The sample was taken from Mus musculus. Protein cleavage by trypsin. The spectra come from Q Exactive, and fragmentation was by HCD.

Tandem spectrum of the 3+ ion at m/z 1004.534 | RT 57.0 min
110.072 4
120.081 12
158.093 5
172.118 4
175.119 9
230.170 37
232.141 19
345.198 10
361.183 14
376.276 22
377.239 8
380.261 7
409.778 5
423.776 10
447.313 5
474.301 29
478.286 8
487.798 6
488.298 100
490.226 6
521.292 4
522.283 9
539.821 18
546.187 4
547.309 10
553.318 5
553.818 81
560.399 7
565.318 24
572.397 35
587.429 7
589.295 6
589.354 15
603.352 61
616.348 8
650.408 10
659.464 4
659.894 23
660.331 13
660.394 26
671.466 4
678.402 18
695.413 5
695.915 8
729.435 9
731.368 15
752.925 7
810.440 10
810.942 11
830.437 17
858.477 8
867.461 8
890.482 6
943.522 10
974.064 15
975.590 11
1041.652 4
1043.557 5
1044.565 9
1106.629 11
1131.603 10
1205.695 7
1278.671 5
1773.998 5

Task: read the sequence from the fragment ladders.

Taking the precursor at m/z 1004.534 with its charge of 3+, we get a neutral mass of 3010.580 Da.

y ions read from the C-terminal end; the starting point is water plus a proton (19.018):
y1 175.119: +156.101 = R
y2 232.141: +57.022 = G
y3 361.183: +129.042 = E
y4 490.226: +129.043 = E
y5 589.295: +99.069 = V
y6 660.331: +71.036 = A
y7 731.368: +71.037 = A
y8 830.437: +99.069 = V
y9 943.522: +113.085 = L/I
y10 1044.565: +101.043 = T
y11 1131.603: +87.038 = S
y12 1278.671: +147.068 = F
Gap from the last y ion to MH+: 1732.92 = a stretch of undetermined residues

From a start of one proton (1.007), the b ions read from the N-terminal end:
b1 587.429: +586.422 = K(+229.16) with the terminal +229.16
b(n) 975.590: +388.161 = a stretch of undetermined residues
b(n) 1106.629: +131.039 = M
b(n) 1205.695: +99.066 = V

Across the two ladders, b 1205.695 to the complement of y 1278.671: 528.23 = a stretch of undetermined residues

Result: (tmt)-K(tmt)<gap 388.161>MV<gap 528.23>FSTLVAAVEEGR, incomplete where a mass is shown. I and L are not distinguished.

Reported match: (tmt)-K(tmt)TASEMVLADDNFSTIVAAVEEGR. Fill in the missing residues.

388.161 Da is TASE, whose residues add up to 388.159.
528.23 Da is LADDN, whose residues add up to 528.218.
Peptide mass: 3010.569 Da (calculated).

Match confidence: near certain, 99%
Peak annotations:
  120.081 immonium F
  158.093 y1-17
  175.119 y1
  230.170 whole tag
  232.141 y2
  361.183 y3
  380.261 b3^2
  423.776 b4^2
  488.298 b5^2
  490.226 y4
  553.818 b6^2
  587.429 b1
  589.295 y5
  603.352 b7^2
  659.894 b8^2
  660.331 y6
  660.394 b8^2 iso1
  695.413 b9^2
  695.915 b9^2 iso1
  731.368 y7
  752.925 b10^2
  810.440 b11^2
  810.942 b11^2 iso1
  830.437 y8
  867.461 b12^2
  943.522 y9
  975.590 b5
  1044.565 y10
  1106.629 b6
  1131.603 y11
  1205.695 b7
  1278.671 y12